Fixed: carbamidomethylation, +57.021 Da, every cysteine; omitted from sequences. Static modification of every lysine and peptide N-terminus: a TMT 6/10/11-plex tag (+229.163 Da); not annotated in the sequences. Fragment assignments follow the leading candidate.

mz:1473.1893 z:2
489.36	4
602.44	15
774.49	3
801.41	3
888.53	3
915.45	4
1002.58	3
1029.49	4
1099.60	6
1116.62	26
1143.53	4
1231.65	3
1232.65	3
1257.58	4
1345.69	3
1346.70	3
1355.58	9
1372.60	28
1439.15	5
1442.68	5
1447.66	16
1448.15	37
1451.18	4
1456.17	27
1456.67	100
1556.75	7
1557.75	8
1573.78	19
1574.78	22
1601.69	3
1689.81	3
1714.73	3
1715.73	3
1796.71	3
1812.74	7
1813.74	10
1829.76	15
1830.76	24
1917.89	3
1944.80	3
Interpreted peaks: 489.36 -> y2, 602.44 -> y3, 774.49 -> y5, 888.53 -> y6, 1002.58 -> y7, 1116.62 -> y8, 1231.65 -> y9, 1345.69 -> y10, 1573.78 -> y12, 801.41 -> b5, 915.45 -> b6, 1029.49 -> b7, 1143.53 -> b8, 1257.58 -> b9, 1372.60 -> b10, 1714.73 -> b13, 1829.76 -> b14, 1099.60 -> y8-NH3, 1556.75 -> y12-NH3, 1355.58 -> b10-NH3, 1812.74 -> b14-NH3, 1232.65 -> y9 iso1, 1346.70 -> y10 iso1, 1557.75 -> y12-NH3 iso1, 1574.78 -> y12 iso1, 1715.73 -> b13 iso1, 1813.74 -> b14-NH3 iso1, 1830.76 -> b14 iso1
Putative peptide: TNQNNNNNNDNNNDNNNGDILK 0.99
Formula: C109[13C]8H187N39[15N]2O48
Calculated mass: 2944.3661 Da
Precursor error: -0.7 ppm
Share of listed intensity explained: 54%
Backbone bonds with an ion: 14 of 21
Protein match: Kelch domain-containing protein, putative (PF3D7_1125700, Q8IIA7)
Taxon: Plasmodium falciparum
Order taken from the database: T1-N5, G18-D19, L21-K22

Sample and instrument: Taxon: Plasmodium falciparum 3D7. Proteins were digested with trypsin. Fragment spectra were generated by CID and measured on Orbitrap Eclipse.